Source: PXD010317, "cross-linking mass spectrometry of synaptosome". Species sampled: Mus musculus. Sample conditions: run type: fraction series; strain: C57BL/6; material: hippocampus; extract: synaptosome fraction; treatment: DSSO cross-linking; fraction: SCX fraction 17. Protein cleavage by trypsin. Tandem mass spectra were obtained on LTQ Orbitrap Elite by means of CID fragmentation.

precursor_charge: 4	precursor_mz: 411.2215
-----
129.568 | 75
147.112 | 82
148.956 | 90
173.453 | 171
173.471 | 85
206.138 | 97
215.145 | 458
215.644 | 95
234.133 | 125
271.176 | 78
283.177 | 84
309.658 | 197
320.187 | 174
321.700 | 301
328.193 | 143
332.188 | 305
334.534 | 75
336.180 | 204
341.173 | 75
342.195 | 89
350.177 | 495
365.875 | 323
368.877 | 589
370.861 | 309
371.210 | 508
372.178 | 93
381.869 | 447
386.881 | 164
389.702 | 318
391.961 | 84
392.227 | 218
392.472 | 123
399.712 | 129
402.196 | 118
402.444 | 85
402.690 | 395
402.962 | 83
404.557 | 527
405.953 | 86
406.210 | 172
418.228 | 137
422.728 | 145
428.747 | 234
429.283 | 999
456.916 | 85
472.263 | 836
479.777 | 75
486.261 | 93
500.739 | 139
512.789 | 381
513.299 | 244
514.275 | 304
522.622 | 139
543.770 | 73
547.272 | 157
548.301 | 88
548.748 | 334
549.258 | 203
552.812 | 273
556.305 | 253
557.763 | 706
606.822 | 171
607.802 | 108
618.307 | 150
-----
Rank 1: TGKPM[Oxidation]PAVSN[Deamidated]GGVPGKK (90%)
Modified residues: oxidation on M5 and deamidation on N10 | Chemical formula: C70H120N20O23S | Monoisotopic mass: 1640.8556 Da | Share of listed intensity explained: 41% | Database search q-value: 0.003 | Taxon: Mus musculus | Observed mass: 1640.857 Da
Marked peaks:
-----
129.568 | 75 n/a
147.112 | 82 y(1)
148.956 | 90 n/a
173.453 | 171 n/a
173.471 | 85 n/a
206.138 | 97 n/a
215.145 | 458 y(4)^2+
215.644 | 95 n/a
234.133 | 125 n/a
271.176 | 78 n/a
283.177 | 84 int. GKP
309.658 | 197 n/a
320.187 | 174 n/a
321.700 | 301 y(7)^2+
328.193 | 143 n/a
332.188 | 305 n/a
334.534 | 75 n/a
336.180 | 204 n/a
341.173 | 75 b(7)-H2O^2+
342.195 | 89 n/a
350.177 | 495 b(7)^2+
365.875 | 323 n/a
368.877 | 589 n/a
370.861 | 309 n/a
371.210 | 508 y(12)^3+
372.178 | 93 n/a
381.869 | 447 n/a
386.881 | 164 n/a
389.702 | 318 n/a
391.961 | 84 n/a
392.227 | 218 n/a
392.472 | 123 n/a
399.712 | 129 b(8)^2+
402.196 | 118 n/a
402.444 | 85 n/a
402.690 | 395 n/a
402.962 | 83 n/a
404.557 | 527 n/a
405.953 | 86 n/a
406.210 | 172 n/a
418.228 | 137 n/a
422.728 | 145 y(9)^2+
428.747 | 234 n/a
429.283 | 999 y(4)
456.916 | 85 n/a
472.263 | 836 y(10)^2+
479.777 | 75 n/a
486.261 | 93 n/a
500.739 | 139 b(10)^2+
512.789 | 381 n/a
513.299 | 244 n/a
514.275 | 304 y(16)^3+
522.622 | 139 n/a
543.770 | 73 n/a
547.272 | 157 n/a
548.301 | 88 n/a
548.748 | 334 b(12)-H2O^2+
549.258 | 203 b(12)-NH3^2+
552.812 | 273 n/a
556.305 | 253 y(12)^2+
557.763 | 706 b(12)^2+
606.822 | 171 n/a
607.802 | 108 n/a
618.307 | 150 n/a
-----